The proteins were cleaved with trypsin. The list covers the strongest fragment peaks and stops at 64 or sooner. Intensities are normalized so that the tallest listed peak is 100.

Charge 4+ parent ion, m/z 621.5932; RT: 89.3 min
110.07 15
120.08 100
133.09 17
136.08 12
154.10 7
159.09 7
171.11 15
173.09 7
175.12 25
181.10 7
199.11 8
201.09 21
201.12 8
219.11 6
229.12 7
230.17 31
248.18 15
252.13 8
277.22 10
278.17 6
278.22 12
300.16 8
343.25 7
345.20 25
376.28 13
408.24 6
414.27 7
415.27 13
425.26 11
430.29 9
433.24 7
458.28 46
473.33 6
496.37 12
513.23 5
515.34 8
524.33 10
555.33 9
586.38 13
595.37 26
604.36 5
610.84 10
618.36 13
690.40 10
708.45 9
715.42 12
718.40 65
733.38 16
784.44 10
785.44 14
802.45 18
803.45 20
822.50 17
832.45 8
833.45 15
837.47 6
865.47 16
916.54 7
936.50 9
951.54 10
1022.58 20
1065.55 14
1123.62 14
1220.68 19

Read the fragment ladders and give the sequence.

Converting the precursor at m/z 621.5932 (4+) to neutral mass gives 2482.344 Da.

y series, C-terminal residue first, counted from water plus a proton (19.018):
y1 175.12: +156.10 = R
y3 425.26: +250.14 = a gap consistent with H + L/I
y4 524.33: +99.07 = V
y5 595.37: +71.04 = A
y6 708.45: +113.08 = L/I
y7 822.50: +114.05 = N
y8 951.54: +129.04 = E
y9 1022.58: +71.04 = A
y10 1123.62: +101.04 = T
y11 1220.68: +97.06 = P
End of the y ladder to MH+: 1262.67 = unidentified residues

b ladder, starting at 1.007 for a proton, read from the N-terminus:
b1 345.20: +344.19 = D with the terminal +229.16
b2 458.28: +113.08 = L/I
b3 555.33: +97.05 = P
b4 718.40: +163.07 = Y
b5 865.47: +147.07 = F
b6 936.50: +71.03 = A
b7 1065.55: +129.05 = E

Joining the ladders at b 1065.55 and y 1220.68: 198.13 = possibly V + V

So far the sequence reads (tmt)-DLPYFAE[198.13 Da]PTAENLAV[250.14 Da]R, with masses in place of the unread parts. Leu and Ile weigh the same, so both are written L.

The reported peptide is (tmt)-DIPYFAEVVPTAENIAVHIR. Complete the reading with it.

198.13 Da is VV, whose residues add up to 198.137.
250.14 Da is HI, whose residues add up to 250.143.
Peptide mass: 2482.342 Da (calculated).

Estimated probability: 99%
Peak identities: {"175.12": "y1", "425.26": "y3", "524.33": "y4", "595.37": "y5", "708.45": "y6", "822.50": "y7", "951.54": "y8", "1022.58": "y9", "1123.62": "y10", "1220.68": "y11", "610.84": "y11++", "345.20": "b1", "458.28": "b2", "555.33": "b3", "718.40": "b4", "865.47": "b5", "936.50": "b6", "1065.55": "b7", "408.24": "y3-NH3", "430.29": "a2", "690.40": "a4", "837.47": "a5", "171.11": "AV internal", "173.09": "TA internal", "181.10": "PT-H2O internal", "199.11": "PT internal", "201.09": "AE internal", "201.12": "EV-CO internal", "219.11": "FA internal", "229.12": "EV internal", "300.16": "AEV internal", "513.23": "PTAEN internal", "110.07": "H immonium", "120.08": "F immonium", "136.08": "Y immonium", "230.17": "cleaved tag"}